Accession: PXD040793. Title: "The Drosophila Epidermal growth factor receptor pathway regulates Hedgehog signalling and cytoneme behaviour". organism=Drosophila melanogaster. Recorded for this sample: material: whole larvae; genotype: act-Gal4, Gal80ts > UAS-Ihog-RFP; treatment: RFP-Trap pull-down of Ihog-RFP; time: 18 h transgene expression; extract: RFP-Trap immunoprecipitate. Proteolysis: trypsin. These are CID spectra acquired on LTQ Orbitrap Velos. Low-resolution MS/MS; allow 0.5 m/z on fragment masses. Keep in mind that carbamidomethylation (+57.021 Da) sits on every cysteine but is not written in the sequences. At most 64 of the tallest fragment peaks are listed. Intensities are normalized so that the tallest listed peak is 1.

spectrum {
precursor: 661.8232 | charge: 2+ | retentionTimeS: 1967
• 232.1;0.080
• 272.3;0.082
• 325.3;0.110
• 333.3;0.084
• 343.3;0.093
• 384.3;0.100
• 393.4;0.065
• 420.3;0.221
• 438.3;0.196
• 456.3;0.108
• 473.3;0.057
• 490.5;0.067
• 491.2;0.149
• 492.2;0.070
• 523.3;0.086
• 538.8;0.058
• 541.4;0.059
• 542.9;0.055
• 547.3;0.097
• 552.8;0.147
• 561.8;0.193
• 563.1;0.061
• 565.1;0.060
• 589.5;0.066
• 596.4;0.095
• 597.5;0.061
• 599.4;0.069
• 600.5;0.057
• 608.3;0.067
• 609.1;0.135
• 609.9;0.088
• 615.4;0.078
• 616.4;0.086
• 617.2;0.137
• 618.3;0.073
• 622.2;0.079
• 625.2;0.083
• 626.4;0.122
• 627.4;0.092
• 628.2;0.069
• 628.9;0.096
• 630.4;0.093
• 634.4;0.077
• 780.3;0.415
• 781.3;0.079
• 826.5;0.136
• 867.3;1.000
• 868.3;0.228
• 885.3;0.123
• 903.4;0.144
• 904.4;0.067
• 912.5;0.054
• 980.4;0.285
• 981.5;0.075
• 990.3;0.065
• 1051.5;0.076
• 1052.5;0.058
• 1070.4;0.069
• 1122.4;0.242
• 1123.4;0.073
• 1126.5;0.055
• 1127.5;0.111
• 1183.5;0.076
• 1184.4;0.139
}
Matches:
- TVAALSECASTGR (confidence 0.99)
Mods: only the fixed ones | Theoretical neutral mass: 1321.6296 Da | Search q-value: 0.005
Peak identities: {"232.1": "y2", "420.3": "y4", "438.3": "b5-H2O", "456.3": "b5", "491.2": "y5", "561.8": "y11^2", "780.3": "y7", "781.3": "y7 M+1", "867.3": "y8", "868.3": "y8 M+1", "885.3": "b9-H2O", "903.4": "b9", "904.4": "b9 M+1", "980.4": "y9", "981.5": "y9 M+1", "990.3": "b10", "1051.5": "y10", "1052.5": "y10 M+1", "1122.4": "y11", "1123.4": "y11 M+1"}